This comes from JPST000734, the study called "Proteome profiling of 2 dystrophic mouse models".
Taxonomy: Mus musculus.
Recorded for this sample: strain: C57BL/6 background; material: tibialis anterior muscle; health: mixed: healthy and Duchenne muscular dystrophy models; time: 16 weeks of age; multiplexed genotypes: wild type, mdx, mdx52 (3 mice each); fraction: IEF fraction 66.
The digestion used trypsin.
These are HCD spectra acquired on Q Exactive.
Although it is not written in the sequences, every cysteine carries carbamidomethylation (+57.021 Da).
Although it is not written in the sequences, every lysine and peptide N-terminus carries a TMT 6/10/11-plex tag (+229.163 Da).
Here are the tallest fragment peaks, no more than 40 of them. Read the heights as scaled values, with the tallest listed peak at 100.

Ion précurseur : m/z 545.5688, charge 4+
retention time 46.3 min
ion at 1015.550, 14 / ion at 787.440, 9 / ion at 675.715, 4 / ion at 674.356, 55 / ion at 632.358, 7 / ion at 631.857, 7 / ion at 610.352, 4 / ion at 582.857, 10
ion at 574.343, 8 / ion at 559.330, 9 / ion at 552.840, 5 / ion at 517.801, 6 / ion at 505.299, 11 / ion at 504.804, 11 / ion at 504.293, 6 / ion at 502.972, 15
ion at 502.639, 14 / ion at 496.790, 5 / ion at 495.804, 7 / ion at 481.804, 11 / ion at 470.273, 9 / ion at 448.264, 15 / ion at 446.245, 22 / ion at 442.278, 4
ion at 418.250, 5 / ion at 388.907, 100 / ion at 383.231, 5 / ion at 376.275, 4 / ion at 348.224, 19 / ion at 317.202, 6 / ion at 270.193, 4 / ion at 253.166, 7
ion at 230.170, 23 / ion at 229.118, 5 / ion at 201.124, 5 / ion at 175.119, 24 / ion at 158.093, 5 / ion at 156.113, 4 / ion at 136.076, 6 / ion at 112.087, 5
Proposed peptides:
1) SELDLLDIRAEYKR (99%)
Modifications: only the fixed ones
Precursor mass error: +2.1 ppm
Backbone bonds with an ion: 9 of 13
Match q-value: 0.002
Source protein: Annexin A11 (Anxa11, P97384)
Species: Mus musculus
Residues the ladder does not order: L6-D7, I8-R9, A10-E11, Y12-K13
Peaks accounted for: [(388.907, "y7^3"), (674.356, "b4"), (175.119, "y1"), (230.170, "tag ion"), (446.245, "b2"), (348.224, "y3^2"), (448.264, "y5^2"), (502.972, "y10^3 M+1"), (502.639, "y10^3"), (1015.550, "b7"), (582.857, "y7^2"), (559.330, "b3"), (787.440, "b5"), (470.273, "IRAE internal"), (574.343, "y7-17^2"), (632.358, "y8-17^2 M+1"), (631.857, "y8-17^2"), (517.801, "y6-17^2"), (136.076, "Imm-Y"), (317.202, "b1"), (158.093, "y1-17"), (201.124, "LD-28 internal"), (112.087, "Imm-R-17"), (418.250, "a2"), (229.118, "LD internal"), (270.193, "IR internal")]